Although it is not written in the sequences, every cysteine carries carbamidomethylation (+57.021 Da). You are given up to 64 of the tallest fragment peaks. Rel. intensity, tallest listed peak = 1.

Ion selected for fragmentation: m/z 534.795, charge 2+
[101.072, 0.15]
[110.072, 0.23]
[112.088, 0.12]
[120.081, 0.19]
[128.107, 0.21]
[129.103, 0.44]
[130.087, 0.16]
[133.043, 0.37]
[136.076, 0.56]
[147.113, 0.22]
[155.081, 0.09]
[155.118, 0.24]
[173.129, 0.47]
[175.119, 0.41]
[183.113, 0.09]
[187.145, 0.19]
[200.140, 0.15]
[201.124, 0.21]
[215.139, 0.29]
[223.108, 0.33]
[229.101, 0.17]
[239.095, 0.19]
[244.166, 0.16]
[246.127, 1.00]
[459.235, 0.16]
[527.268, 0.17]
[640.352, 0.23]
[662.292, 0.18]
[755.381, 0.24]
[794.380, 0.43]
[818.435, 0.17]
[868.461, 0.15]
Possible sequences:
1) VTLDLSQHR: 99%
PTMs: none
Calculated monoisotopic mass: 1067.5724 Da
Intensity explained: 30%
Cleavages seen: 5 of 8
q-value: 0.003
Protein match: Sulfhydryl oxidase (QSOX1, A0A9L0S1K0)
Position in protein: 211-219
Protein's organism: Equus caballus
Peptide ends: one end was not made by the enzyme
Order not shown by the fragments: V1-T2, S6-H8
Peak annotations: 175.119 -> y(1) | 527.268 -> y(4) | 640.352 -> y(5) | 755.381 -> y(6) | 868.461 -> y(7) | 201.124 -> b(2) | 183.113 -> b(2)-18 | 173.129 -> a(2) | 101.072 -> Q immonium | 110.072 -> H immonium | 112.088 -> R-17 immonium

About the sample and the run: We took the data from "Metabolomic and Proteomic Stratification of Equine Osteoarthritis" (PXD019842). Sample source (organism): Equus caballus. Experimental condition: material: synovial fluid; extract: ProteoMiner depleted. Enzyme: trypsin. Instrument: Q Exactive.